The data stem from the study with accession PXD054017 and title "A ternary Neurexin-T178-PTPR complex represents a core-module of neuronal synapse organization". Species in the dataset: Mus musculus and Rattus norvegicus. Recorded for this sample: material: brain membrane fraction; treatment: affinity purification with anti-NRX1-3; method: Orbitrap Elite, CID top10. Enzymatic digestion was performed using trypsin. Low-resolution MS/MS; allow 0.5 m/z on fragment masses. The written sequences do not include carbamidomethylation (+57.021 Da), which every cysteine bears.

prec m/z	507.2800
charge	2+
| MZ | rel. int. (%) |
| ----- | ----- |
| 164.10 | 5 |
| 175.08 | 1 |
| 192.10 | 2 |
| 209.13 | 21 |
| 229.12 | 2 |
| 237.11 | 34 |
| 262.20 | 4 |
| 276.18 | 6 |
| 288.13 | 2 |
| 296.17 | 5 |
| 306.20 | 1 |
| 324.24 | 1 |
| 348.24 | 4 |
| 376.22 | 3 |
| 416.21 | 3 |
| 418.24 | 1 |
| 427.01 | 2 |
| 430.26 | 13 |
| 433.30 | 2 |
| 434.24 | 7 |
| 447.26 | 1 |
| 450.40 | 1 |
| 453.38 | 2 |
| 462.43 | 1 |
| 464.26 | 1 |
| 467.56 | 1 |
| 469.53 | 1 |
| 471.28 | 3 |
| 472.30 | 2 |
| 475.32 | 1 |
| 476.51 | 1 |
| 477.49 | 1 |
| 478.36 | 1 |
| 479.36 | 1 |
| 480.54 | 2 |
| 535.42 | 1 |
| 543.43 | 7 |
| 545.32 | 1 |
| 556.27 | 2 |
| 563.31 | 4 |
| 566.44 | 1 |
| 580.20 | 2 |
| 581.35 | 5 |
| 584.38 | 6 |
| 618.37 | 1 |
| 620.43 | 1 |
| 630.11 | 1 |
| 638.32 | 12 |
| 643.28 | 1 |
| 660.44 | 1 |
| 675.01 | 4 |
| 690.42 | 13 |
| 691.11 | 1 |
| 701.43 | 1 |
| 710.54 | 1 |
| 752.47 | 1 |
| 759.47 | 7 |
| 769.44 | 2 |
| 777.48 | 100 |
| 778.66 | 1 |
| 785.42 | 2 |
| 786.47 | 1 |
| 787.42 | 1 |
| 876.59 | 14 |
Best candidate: HVSFLPASR
Match confidence: very high, 99%
Other possibilities: nothing close
PTMs: none
Precursor error: +0.0 ppm
Fragment annotation: 262.20 (y2), 430.26 (y4), 543.43 (y5), 690.42 (y6), 777.48 (y7), 876.59 (y8), 237.11 (b2), 471.28 (b4), 584.38 (b5), 759.47 (y7-18), 453.38 (b4-18), 209.13 (a2), 296.17 (a3), 556.27 (a5), 778.66 (y7 M+1)